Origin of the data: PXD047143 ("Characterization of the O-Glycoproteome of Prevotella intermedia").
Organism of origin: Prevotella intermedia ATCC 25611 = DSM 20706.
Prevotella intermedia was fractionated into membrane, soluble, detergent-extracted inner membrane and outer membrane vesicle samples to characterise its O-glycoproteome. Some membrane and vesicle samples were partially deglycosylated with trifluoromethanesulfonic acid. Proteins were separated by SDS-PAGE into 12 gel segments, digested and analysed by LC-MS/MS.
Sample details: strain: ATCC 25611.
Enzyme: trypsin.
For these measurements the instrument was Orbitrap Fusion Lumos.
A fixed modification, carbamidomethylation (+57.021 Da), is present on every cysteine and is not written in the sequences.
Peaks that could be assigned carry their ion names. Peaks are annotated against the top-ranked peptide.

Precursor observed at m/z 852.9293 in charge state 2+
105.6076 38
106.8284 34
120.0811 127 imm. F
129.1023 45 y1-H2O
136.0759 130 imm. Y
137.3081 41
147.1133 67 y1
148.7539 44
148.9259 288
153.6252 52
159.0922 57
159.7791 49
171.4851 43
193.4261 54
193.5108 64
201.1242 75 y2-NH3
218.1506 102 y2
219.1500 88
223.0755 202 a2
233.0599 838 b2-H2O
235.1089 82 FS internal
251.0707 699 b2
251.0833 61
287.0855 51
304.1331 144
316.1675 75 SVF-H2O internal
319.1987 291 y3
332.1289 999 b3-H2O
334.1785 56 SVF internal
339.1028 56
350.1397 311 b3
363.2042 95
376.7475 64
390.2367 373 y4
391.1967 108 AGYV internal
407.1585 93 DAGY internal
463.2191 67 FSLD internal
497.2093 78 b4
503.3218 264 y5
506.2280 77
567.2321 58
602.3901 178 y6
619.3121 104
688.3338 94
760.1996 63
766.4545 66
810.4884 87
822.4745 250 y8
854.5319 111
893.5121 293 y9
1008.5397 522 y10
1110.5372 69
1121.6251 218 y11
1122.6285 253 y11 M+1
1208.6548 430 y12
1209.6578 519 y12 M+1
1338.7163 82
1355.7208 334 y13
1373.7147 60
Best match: M[Dioxidation]SVFSLDAGYVIATAK (0.90)
Mods: dioxidation on M1 | Molecular formula: C76H121N17O25S | Precursor error: +0.0 ppm | Matched intensity: 79% | Backbone bonds with an ion: 13 of 15 | Neutral mass: 1703.844 Da | Order not fixed by the main ion series: M1-S2, G9-Y10